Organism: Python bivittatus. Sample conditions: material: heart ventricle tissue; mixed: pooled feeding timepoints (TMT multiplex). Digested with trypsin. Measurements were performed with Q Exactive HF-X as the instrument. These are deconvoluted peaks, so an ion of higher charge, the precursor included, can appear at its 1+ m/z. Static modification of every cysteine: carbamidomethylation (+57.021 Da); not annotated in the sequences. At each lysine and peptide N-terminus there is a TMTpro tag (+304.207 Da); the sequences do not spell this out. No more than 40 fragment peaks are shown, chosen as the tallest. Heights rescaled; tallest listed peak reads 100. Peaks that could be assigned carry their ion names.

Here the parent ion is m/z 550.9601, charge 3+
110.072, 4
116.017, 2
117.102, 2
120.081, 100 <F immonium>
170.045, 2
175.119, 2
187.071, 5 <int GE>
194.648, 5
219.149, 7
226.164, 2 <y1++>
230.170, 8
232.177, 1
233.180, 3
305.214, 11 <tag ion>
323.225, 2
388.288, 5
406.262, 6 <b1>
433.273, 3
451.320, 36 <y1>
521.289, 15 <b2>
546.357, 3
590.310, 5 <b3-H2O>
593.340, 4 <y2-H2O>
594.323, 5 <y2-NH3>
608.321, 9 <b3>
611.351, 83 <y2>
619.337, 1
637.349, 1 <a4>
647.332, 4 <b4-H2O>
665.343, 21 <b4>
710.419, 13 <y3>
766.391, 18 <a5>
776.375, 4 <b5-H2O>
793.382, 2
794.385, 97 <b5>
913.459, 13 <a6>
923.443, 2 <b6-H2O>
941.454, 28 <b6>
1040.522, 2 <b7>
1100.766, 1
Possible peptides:
#1 TDSGEFVCK, probability 0.99
Modified residues: only the fixed ones
Calculated monoisotopic mass: 1649.8580 Da
Error: +0.3 ppm
Source protein: Titin (TTN, A0A9F5I8Y1)
Measured neutral mass: 1649.858 Da